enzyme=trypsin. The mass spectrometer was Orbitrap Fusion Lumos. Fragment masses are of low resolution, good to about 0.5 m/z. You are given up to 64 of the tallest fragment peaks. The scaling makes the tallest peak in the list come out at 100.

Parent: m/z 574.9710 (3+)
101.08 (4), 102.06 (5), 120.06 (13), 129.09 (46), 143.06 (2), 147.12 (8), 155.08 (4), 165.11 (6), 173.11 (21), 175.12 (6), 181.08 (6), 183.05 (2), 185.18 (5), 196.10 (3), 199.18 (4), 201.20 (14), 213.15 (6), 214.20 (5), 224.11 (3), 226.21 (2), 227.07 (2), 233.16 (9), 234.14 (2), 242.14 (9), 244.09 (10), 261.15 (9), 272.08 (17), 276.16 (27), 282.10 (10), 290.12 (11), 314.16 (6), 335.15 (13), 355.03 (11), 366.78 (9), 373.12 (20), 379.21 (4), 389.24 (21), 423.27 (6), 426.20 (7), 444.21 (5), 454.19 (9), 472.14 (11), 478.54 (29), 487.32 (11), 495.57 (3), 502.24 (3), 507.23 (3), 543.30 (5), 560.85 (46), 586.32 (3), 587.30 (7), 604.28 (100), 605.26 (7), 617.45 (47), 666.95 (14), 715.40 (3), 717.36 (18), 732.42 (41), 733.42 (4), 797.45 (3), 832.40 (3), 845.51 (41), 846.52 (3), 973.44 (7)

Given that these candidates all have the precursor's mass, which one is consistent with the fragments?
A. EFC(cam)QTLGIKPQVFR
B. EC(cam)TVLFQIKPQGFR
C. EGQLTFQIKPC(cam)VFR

The peptide is EC(cam)TVLFQIKPQGFR (B).

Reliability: firm, 99%
Peak identities: 604.28 = y(5), 617.45 = y(10) 2+, 732.42 = y(6), 845.51 = y(7), 373.12 = b(3)-H2O, 717.36 = y(12) 2+, 272.08 = b(2)-H2O, 666.95 = y(11) 2+, 120.06 = imm(F), 290.12 = b(2), 472.14 = b(4)-H2O, 487.32 = y(8) 2+ or b(8)-H2O 2+, 366.78 = y(6) 2+, 587.30 = y(5)-NH3, 605.26 = y(5) 13C, 423.27 = y(7) 2+, 175.12 = y(1), 102.06 = a(1), 379.21 = y(3), 733.42 = y(6) 13C, 846.52 = y(7) 13C, 507.23 = y(4), 797.45 = y(13) 2+, 715.40 = y(6)-NH3